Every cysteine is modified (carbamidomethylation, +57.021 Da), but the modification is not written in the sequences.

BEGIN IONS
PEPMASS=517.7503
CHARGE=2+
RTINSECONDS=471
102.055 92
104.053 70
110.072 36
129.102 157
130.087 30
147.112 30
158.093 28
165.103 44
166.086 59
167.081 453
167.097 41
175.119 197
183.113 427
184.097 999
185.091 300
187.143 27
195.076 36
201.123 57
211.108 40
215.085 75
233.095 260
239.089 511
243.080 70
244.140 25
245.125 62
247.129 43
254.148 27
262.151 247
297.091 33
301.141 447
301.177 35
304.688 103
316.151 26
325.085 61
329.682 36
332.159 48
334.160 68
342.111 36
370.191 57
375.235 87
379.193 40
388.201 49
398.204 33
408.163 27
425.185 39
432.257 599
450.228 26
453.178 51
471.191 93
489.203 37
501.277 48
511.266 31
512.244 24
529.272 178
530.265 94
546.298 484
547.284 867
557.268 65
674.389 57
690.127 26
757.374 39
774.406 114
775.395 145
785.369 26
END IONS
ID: EMK[Succinyl]NGLSR
Est. probability: 99%
Modified residues: succinylation on K3 | Elemental formula: C41H71N13O16S | Matched intensity: 31% | Bond coverage: 6 of 7 | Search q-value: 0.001 | Source protein: Hexokinase-1 (Hk1, P17710) | Protein's organism: Mus musculus | Observed mass: 1033.486 Da | Residues the ladder does not order: E1-M2
Ions assigned:
432.257 y(4)
546.298 y(5)
233.095 a(2)
262.151 y(2)
175.119 y(1)
529.272 y(5)-NH3
774.406 y(6)
471.191 b(3)-H2O
102.055 a(1)
375.235 y(3)
104.053 immonium M
243.080 b(2)-H2O
245.125 y(2)-NH3
379.193 y(6)-NH3(2+)
489.203 b(3)
158.093 y(1)-NH3
244.140 y(2)-H2O

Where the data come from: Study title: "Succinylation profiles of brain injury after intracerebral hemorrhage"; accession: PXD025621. Organism: Mus musculus. The sample: strain: C57BL/6; material: brain tissue; treatment: sham (saline injection); time: 3 days after surgery; extract: succinyllysine-enriched peptides. Proteins were cut into peptides with trypsin. The fragmentation method was HCD, and the measurements were made on Q Exactive HF.